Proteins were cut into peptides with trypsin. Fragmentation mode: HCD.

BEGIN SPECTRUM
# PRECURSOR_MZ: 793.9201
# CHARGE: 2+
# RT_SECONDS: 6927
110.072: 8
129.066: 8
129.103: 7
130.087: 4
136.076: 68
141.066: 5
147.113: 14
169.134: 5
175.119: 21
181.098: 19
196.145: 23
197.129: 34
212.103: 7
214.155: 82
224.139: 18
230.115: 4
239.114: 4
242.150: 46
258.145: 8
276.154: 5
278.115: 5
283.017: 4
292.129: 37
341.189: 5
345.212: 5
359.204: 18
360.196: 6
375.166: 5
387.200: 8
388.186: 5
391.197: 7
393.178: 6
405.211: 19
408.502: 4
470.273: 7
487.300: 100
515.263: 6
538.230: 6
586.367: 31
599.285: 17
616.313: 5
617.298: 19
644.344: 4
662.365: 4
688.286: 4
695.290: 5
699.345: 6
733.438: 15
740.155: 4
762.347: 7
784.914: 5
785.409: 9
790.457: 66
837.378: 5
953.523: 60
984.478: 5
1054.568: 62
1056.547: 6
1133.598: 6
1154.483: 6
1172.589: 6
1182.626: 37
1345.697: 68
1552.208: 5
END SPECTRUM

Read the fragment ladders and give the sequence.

The uncharged mass of the precursor at m/z 793.9201 (2+) is 1585.826 Da.

y series, read from the C-terminus, beginning at water plus a proton (19.018):
y1 147.113: +128.095 = K
y ion 487.300: +340.187 = a gap that this step does not resolve
y ion 586.367: +99.067 = V
y ion 733.438: +147.071 = F
y ion 790.457: +57.019 = G
y ion 953.523: +163.066 = Y
y ion 1054.568: +101.045 = T
y ion 1182.626: +128.058 = Q
y ion 1345.697: +163.071 = Y
MH+ exceeds the last y ion by 241.14, corresponding to perhaps L/I + Q (order unknown)

b fragments, read from the N-terminus, starting with one proton (1.007):
b2 242.150: +241.143 = perhaps L/I + Q (order unknown)
b3 405.211: +163.061 = Y

Combined: [gap 241.143]YQTYGFV[gap 340.187]K. These steps give only the mass of each gap.

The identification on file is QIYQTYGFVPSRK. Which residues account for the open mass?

QI accounts for the 241.143 gap (calc. 241.143).
PSR accounts for the 340.187 gap (calc. 340.186).
Calculated mass 1585.825 Da; observed 1585.826 Da.

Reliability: secure
Fragment matches:
- 129.103: y1-H2O
- 130.087: y1-NH3
- 136.076: Y immonium
- 147.113: y1
- 169.134: VP-CO internal
- 197.129: VP internal
- 212.103: QT-H2O internal
- 214.155: a2
- 224.139: b2-H2O
- 230.115: QT internal
- 242.150: b2
- 292.129: YQ internal
- 375.166: YQT-H2O internal
- 387.200: b3-H2O
- 388.186: b3-NH3
- 393.178: YQT internal
- 405.211: b3
- 470.273: y4-NH3
- 487.300: y4
- 515.263: b4-H2O
- 586.367: y5
- 616.313: b5-H2O
- 617.298: b5-NH3
- 733.438: y6
- 784.914: parent-H2O^2+
- 785.409: parent-NH3^2+
- 790.457: y7
- 837.378: b7-NH3
- 953.523: y8
- 1054.568: y9
- 1182.626: y10
- 1345.697: y11